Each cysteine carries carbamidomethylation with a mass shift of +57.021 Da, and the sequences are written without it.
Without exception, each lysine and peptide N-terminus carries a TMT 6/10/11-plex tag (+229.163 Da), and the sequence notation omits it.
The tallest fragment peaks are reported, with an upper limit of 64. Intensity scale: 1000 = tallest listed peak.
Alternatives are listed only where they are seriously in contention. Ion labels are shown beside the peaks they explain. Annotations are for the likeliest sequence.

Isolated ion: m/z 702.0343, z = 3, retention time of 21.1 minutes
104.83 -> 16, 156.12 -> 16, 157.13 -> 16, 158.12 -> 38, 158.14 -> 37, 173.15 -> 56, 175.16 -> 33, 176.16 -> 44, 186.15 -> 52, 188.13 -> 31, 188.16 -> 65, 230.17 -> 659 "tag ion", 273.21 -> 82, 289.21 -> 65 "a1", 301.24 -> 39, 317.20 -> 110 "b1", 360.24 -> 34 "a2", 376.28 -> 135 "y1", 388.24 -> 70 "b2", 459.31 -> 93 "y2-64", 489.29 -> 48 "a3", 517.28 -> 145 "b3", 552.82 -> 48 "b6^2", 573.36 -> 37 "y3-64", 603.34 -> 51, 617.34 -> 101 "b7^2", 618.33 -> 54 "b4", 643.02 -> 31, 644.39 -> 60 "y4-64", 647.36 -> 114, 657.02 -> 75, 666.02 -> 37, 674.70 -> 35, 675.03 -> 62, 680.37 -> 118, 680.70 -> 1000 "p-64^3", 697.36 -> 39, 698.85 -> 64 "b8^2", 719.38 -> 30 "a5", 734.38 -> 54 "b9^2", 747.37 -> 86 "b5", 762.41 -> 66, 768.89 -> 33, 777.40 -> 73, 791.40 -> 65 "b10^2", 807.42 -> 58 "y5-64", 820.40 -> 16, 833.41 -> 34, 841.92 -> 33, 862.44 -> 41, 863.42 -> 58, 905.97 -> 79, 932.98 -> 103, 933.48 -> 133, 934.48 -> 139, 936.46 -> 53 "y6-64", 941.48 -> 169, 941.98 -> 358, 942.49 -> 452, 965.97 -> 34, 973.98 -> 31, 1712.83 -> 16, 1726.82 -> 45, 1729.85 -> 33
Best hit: SAETEKEM[Dioxidation]ANM[Oxidation]K (fairly confident)
Modifications: dioxidation on M8 and oxidation on M11
Elemental formula: C78[13C]12H153N18[15N]3O31S2
Calculated mass: 2103.0796 Da
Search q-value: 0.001
Residues whose order the peaks leave open: none

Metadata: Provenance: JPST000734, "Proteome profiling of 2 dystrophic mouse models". organism=Mus musculus. Sample conditions: strain: C57BL/6 background; material: tibialis anterior muscle; health: mixed: healthy and Duchenne muscular dystrophy models; multiplexed genotypes: wild type, mdx, mdx52 (3 mice each); fraction: IEF fraction 72. enzyme=trypsin. The spectra come from Q Exactive, and fragmentation was by HCD.